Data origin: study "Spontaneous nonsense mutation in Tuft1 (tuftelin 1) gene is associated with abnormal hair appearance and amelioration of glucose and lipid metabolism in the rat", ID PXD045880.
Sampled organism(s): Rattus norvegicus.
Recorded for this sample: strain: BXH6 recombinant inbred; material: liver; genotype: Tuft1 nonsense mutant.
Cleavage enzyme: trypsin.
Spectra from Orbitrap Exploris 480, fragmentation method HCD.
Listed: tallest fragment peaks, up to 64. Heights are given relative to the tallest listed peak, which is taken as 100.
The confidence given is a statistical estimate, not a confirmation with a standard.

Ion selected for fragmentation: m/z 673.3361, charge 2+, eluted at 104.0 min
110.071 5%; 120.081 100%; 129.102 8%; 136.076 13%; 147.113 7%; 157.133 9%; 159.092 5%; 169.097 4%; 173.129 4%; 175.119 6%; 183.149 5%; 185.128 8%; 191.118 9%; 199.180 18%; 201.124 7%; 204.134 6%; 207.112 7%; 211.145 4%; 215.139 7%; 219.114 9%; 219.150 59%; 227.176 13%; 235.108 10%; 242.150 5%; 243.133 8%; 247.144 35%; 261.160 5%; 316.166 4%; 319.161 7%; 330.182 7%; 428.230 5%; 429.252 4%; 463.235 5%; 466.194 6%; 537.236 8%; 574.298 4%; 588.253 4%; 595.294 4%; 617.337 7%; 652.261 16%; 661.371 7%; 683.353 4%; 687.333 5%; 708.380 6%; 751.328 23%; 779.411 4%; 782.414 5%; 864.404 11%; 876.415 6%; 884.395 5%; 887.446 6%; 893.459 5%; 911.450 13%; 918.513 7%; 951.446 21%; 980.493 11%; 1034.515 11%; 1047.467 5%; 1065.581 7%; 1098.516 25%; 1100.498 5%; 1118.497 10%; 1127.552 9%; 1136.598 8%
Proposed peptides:
  FAFSNALC(+45.99)LSVK (firm)
Mods: methylthio (MMTS) blocking on C8
Formula: C61H96N14O16S2
Intensity explained: 26%
Bond coverage: 8 of 11
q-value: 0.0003
From protein: DUF155 domain-containing protein (Rmnd1, Q1W176)
Location: 304-315
Observed mass: 1344.658 Da
Residues the ladder does not order: F1-A2, C8-S10
Assignments:
F immonium 120.081
y(1)-H2O 129.102
y(1) 147.113
a(2) 191.118
b(2) 219.114
y(5) 595.294
y(6) 708.380
y(7) 779.411
y(8) 893.459
y(9) 980.493
b(10) 1100.498
y(10) 1127.552